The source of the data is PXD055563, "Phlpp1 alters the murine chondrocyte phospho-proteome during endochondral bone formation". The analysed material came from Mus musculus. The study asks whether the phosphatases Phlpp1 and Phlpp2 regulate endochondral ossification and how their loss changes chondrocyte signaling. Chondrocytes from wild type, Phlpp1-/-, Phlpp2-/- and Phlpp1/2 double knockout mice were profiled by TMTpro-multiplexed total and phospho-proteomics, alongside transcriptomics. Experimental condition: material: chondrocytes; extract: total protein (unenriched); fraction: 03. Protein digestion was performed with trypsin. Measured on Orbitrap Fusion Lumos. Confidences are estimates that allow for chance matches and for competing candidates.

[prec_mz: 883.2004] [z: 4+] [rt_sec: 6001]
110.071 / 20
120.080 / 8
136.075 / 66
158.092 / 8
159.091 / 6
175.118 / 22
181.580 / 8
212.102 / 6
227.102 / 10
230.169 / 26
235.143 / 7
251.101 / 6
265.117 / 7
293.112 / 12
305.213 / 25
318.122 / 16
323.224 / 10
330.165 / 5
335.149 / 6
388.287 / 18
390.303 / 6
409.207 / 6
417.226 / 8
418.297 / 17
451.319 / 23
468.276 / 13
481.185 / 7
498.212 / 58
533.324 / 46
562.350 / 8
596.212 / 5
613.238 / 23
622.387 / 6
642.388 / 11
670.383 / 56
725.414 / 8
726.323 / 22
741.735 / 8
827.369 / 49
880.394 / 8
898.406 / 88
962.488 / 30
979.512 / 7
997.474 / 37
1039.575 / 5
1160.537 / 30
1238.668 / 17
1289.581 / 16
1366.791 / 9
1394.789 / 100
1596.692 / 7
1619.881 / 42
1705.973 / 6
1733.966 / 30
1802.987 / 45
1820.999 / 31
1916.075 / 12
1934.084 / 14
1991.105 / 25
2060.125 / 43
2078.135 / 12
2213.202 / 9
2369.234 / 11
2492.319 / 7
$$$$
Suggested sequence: (+304.21)-LDHYEK(+304.21)PELSLGSYEYVATLDYC(+57.02)R
ID confidence: near certain, 99%
PTMs: a TMTpro tag on the N-terminus, a TMTpro tag on K6 and carbamidomethylation on C23
Chemical formula: C147[13C]14H243N33[15N]4O49S
Share of listed intensity explained: 82%
Backbone bonds with an ion: 21 of 23
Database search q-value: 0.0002
From protein: SEC24 homolog D, COPII coat complex component (Sec24d, Q6NXL1)
Residues: 409-432
Measured neutral mass: 3528.772 Da
Residues the ladder does not order: P7-L9
Peak labels:
immonium H	110.071
immonium Y	136.075
y1-NH3	158.092
y1	175.118
internal PE	227.102
internal SY	251.101
internal YE-CO	265.117
internal YE	293.112
intact tag	305.213
y2-NH3	318.122
internal ELS	330.165
y2	335.149
a1	390.303
b4 2+	417.226
b1	418.297
y3-NH3	481.185
y3	498.212
b2	533.324
internal EK(+304.21)	562.350
y4-NH3	596.212
y4	613.238
a3	642.388
b3	670.383
internal YEK(+304.21)	725.414
y5	726.323
y6	827.369
y7-H2O	880.394
y7	898.406
b5	962.488
y8	997.474
b13 2+	1039.575
y9	1160.537
y10	1289.581
a6	1366.791
b6	1394.789
y13	1596.692
a9	1705.973
b9	1733.966
b10-H2O	1802.987
b10	1820.999
b11-H2O	1916.075
b11	1934.084
b12	1991.105
b13-H2O	2060.125
b13	2078.135